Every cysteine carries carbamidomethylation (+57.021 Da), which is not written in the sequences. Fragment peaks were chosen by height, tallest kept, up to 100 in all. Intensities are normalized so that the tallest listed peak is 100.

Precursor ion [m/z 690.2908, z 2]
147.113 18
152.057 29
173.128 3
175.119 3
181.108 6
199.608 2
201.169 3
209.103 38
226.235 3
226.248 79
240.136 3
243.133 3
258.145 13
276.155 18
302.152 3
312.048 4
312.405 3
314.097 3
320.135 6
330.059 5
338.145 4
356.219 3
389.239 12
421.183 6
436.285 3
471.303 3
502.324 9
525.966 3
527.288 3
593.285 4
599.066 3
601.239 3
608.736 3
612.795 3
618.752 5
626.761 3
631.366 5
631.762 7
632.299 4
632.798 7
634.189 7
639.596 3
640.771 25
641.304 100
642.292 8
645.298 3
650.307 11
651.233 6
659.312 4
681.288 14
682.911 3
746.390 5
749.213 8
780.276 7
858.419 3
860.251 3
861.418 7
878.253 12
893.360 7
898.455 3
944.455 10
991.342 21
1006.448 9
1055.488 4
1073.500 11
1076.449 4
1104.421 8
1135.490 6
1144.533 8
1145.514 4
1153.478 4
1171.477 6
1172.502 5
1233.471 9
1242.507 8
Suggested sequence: HAET(ph)DDELLEK - 99%
Elemental formula: C54H87N14O26P
Monoisotopic mass: 1378.5654 Da
Bond coverage: 10 of 10
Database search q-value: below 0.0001
Neutral mass: 1378.567 Da
Residues whose order the peaks leave open: none
Explained peaks: 147.113 [y1], 181.108 [a2], 209.103 [b2], 243.133 [internal EL], 258.145 [y2-H2O], 276.155 [y2], 320.135 [b3-H2O], 338.145 [b3], 356.219 [internal ELL], 389.239 [y3], 421.183 [b4-H3PO4], 502.324 [y4], 631.366 [y5], 634.189 [b5], 641.304 [precursor-H3PO4(2+)], 651.233 [b6-H3PO4], 681.288 [precursor-H2O(2+)], 746.390 [y6], 749.213 [b6], 780.276 [b7-H3PO4], 860.251 [b7-H2O], 861.418 [y7], 878.253 [b7], 893.360 [b8-H3PO4], 944.455 [y8-H3PO4], 991.342 [b8], 1006.448 [b9-H3PO4], 1073.500 [y9-H3PO4], 1104.421 [b9], 1135.490 [b10-H3PO4], 1144.533 [y10-H3PO4], 1171.477 [y9], 1233.471 [b10], 1242.507 [y10]

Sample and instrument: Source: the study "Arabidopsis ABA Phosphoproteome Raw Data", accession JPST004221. The sample is from Arabidopsis thaliana. Conditions of this sample: strain: Col-0; genotype: wild type; material: root; treatment: abscisic acid (ABA); dose: 50 µM; time: 0 min; extract: phosphopeptide enrichment (HAMMOC). The proteins underwent trypsin digestion. Which instrument and fragmentation? Q Exactive and HCD.